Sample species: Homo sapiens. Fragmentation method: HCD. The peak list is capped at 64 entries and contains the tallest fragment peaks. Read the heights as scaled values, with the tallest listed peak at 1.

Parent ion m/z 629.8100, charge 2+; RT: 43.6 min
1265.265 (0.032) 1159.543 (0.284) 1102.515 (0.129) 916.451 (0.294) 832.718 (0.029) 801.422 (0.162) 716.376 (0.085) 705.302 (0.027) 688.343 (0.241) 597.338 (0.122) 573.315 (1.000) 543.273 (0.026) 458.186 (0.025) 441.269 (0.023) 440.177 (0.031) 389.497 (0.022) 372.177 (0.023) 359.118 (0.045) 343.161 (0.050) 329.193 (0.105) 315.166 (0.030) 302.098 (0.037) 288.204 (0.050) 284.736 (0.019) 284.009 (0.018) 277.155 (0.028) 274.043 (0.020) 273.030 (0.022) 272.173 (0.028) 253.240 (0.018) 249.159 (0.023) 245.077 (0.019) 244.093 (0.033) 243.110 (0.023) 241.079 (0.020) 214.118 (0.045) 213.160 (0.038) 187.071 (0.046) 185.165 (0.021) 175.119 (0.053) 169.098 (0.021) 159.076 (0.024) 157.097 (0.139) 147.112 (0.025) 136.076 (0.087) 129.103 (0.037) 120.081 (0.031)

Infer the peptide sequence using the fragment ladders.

At charge 2+, a precursor m/z of 629.8100 gives a neutral mass of 1257.605 Da.

From the C-terminus, the y series, with water plus one proton (19.018) as its origin:
y1 175.119: +156.101 = R
y2 272.173: +97.054 = P
y3 329.193: +57.020 = G
y5 573.315: +244.122 = a mass that would fit F + P, or L/I + M
y6 688.343: +115.028 = D
y7 801.422: +113.079 = L/I
y8 916.451: +115.029 = D
y? 1102.515: +186.064 = a mass that would fit W, or A + D, or E + G
y? 1159.543: +57.028 = G
Gap from the last y ion to MH+: 99.07 = V

b series, read from the N-terminus, beginning at a proton (1.007):
b? 157.097: +156.090 = a mass that would fit R, or G + V
b? 214.118: +57.021 = G
b? 343.161: +129.043 = E
b? 458.186: +115.025 = D

So far the sequence reads VGGEDLD<244.122>GPR, with masses in place of the unread parts. I and L are not distinguished.

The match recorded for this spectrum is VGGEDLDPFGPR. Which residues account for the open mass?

Gap 244.122 -> PF (244.121)
The peptide's calculated mass is 1257.599 Da.

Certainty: 99%
Ion assignments: F immonium = 120.081 | a2 = 129.103 | b2 = 157.097 | internal GE-CO = 159.076 | y1 = 175.119 | internal GE = 187.071 | b3 = 214.118 | internal GGE = 244.093 | internal ED = 245.077 | y2 = 272.173 | internal GED = 302.098 | a4 = 315.166 | y3 = 329.193 | b4 = 343.161 | internal GGED = 359.118 | b5-H2O = 440.177 | b5 = 458.186 | y5 = 573.315 | y6 = 688.343 | y7 = 801.422 | y8 = 916.451 | y10 = 1102.515 | y11 = 1159.543